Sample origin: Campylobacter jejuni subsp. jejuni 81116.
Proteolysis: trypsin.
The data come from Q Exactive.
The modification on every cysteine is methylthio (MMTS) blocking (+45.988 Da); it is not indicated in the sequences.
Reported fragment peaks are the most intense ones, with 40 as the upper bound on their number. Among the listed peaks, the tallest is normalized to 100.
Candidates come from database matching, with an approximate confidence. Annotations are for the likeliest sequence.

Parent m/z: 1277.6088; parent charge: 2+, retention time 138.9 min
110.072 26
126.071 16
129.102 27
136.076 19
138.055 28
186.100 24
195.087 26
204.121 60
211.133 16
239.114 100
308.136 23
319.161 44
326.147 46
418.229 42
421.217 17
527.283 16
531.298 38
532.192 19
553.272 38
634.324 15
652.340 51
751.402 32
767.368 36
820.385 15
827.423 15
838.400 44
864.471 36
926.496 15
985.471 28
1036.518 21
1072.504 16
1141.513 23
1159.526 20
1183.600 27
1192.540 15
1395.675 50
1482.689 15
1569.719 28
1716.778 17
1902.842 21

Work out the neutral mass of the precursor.
2553.203 Da, from (m/z − 1.00728) × 2.

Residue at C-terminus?
K (lysine).

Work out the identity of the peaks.
y3 (319.16); y4 (418.23); y7 (751.40); y8 (864.47); y10 (1036.52); y11 (1183.60); y13 (1395.68); y14 (1482.69); y15 (1569.72); y16 (1716.78); y18 (1902.84); b2 (239.11); b3 (326.15); b5 (553.27); b6 (652.34); b7 (767.37); b8 (838.40); b9 (985.47); b10 (1072.50); b11 (1159.53); y1-H2O (129.10); b3-H2O (308.14); b4-H2O (421.22); b6-H2O (634.32); b8-H2O (820.39); b11-H2O (1141.51); imm(H) (110.07); imm(Y) (136.08)

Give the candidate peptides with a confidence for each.
THSLNVDAFSSPDFGDLGYIVDGK, probability 0.99

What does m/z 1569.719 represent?
The signal at m/z 1569.719 is annotated y15: the last 15 residues (SSPDFGDLGYIVDGK), charge 1+.

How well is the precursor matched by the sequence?
Using the theoretical m/z of 1277.6085, one obtains an error of +0.3 ppm.

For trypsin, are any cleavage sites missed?
No missed cleavages.